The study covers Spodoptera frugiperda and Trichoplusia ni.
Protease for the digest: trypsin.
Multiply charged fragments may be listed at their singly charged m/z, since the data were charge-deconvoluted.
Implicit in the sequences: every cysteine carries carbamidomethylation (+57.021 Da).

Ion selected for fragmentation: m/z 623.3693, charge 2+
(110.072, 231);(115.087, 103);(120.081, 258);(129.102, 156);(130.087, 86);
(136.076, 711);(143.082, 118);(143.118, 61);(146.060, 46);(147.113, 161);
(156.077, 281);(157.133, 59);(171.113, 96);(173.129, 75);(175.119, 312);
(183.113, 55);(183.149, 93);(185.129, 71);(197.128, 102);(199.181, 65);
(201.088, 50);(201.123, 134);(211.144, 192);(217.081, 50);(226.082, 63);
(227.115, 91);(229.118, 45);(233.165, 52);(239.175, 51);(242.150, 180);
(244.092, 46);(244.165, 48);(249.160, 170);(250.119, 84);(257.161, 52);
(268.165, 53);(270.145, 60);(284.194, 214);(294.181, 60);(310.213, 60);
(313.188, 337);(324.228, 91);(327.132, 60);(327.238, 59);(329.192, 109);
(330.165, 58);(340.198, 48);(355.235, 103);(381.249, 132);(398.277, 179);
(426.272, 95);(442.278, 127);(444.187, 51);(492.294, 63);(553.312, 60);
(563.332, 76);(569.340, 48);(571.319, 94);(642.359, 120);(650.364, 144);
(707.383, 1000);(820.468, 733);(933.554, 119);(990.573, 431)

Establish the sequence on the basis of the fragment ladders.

Precursor m/z 623.3693, charge 2+, neutral mass 1244.724 Da.

The y ions, taken from the C-terminus, build up from water plus a proton (19.018):
y1 175.119: +156.101 = R
y 492.294: +317.175 = an unresolved gap
y 563.332: +71.038 = A
y 650.364: +87.032 = S
y 707.383: +57.019 = G
y 820.468: +113.085 = L/I
y 933.554: +113.086 = L/I
y 990.573: +57.019 = G
Gap between the last y ion and the whole peptide (MH+): 255.16 = possibly R + V

b ladder, read from the N-terminal end, beginning with a proton (1.007):
b2 143.082: +142.075 = possibly A + A
b4 313.188: +170.106 = possibly A + V, or G + L/I
b5 426.272: +113.084 = L/I

Across the two ladders, b 143.082 to the complement of y 990.573: 113.08 = L/I

Partial sequence: [142.075]LGLLGSA[317.175]R. Leu and Ile weigh the same, so both are written L.

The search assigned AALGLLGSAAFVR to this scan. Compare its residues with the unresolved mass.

AA weighs 142.074, for the gap of 142.075.
AFV weighs 317.174, for the gap of 317.175.
Whole peptide: calculated 1244.724 Da, measured 1244.724.

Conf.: 99%
Marked peaks:
707.383: y7
820.468: y8
990.573: y10
313.188: b4
175.119: y1
120.081: Imm-F
242.150: internal ALG
398.277: a5
650.364: y6
933.554: y9
143.082: b2
115.087: a2
355.235: internal ALGL
171.113: internal LG
426.272: b5
563.332: y5
185.129: internal AL
492.294: y4
143.118: internal LG-CO
157.133: internal AL-CO
257.161: y2-NH3